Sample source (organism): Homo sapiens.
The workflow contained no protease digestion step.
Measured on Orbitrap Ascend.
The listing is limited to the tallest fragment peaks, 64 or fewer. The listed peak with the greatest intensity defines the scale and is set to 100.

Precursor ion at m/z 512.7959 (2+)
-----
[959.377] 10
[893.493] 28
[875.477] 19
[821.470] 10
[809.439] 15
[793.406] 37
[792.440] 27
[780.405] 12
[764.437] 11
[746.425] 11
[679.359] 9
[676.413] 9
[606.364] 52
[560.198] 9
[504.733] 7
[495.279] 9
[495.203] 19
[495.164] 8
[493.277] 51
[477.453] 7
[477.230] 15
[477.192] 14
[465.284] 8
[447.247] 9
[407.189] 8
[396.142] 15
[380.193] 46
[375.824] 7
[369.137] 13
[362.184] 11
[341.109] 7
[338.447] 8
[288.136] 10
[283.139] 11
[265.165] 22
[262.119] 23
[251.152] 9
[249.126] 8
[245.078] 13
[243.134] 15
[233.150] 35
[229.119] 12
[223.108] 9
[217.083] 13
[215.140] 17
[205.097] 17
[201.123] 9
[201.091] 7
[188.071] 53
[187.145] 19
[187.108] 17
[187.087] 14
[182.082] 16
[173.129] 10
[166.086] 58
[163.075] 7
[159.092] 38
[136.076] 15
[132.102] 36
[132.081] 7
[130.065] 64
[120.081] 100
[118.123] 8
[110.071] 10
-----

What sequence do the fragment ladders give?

With m/z 512.7959 and charge 2+, the precursor has a neutral mass of 1023.577 Da.

With a proton (1.007) as the starting point, the b ladder from the N-terminus reads:
b2 243.134: +242.127 = a gap that fits E + L/I, or K + N (order open)
b3 380.193: +137.059 = H
b4 493.277: +113.084 = L/I
b5 606.364: +113.087 = L/I
b6 792.440: +186.076 = W
b7 893.493: +101.053 = T
Spacing between the final b ion and MH+ minus water: 113.08 = L/I

Together the steps give [gap 242.127]HLLWTL, with each open stretch written as its mass. Any L could be I.

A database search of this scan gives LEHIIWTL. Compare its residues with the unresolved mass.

The gap of 242.127 is LE, calculated 242.127.
Whole peptide: calculated 1023.575 Da, measured 1023.577.

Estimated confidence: 99%
Peaks accounted for:
ion	m/z
y1 +L	132.102
y2 +T	233.150
b2 +LE	243.134
b3 +H	380.193
b4 +I	493.277
b5 +I	606.364
b6 +W	792.440
b7 +T	893.493
b7^2	447.247
b3-H2O	362.184
b7-H2O	875.477
a2	215.140
a4	465.284
immonium H	110.071
immonium W	159.092